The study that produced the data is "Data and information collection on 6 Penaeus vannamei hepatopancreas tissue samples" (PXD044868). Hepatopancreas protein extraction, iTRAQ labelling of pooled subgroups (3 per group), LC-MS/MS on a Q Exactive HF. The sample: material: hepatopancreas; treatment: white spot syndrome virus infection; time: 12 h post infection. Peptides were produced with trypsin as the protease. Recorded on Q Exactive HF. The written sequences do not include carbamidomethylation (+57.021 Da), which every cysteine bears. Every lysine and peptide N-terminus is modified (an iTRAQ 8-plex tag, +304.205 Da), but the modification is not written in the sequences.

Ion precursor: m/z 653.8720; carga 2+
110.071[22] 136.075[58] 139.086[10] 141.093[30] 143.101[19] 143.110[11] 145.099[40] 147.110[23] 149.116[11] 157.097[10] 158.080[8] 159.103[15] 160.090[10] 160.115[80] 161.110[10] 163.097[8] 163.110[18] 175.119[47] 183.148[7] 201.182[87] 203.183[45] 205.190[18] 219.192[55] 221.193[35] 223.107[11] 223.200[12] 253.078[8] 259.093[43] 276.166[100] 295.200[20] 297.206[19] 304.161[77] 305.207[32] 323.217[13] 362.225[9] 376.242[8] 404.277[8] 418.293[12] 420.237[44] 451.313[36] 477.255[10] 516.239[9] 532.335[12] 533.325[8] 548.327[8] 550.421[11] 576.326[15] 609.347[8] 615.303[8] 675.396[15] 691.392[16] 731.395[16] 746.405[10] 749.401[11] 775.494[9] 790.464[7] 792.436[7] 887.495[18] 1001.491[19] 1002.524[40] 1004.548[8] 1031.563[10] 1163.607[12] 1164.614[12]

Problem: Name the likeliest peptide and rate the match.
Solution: DGVVLGADTR (90%)

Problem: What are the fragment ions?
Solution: y1 +R (175.12), y2 +T (276.17), y7 (731.40), y9 +GV (887.50), b1 +D (420.24), b2 +G (477.26), b3 +V (576.33), b4 +V (675.40), b8 (1031.56), y6-NH3 (615.30), a3 (548.33)

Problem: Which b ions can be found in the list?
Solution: b1, b2, b3, b4 and b8.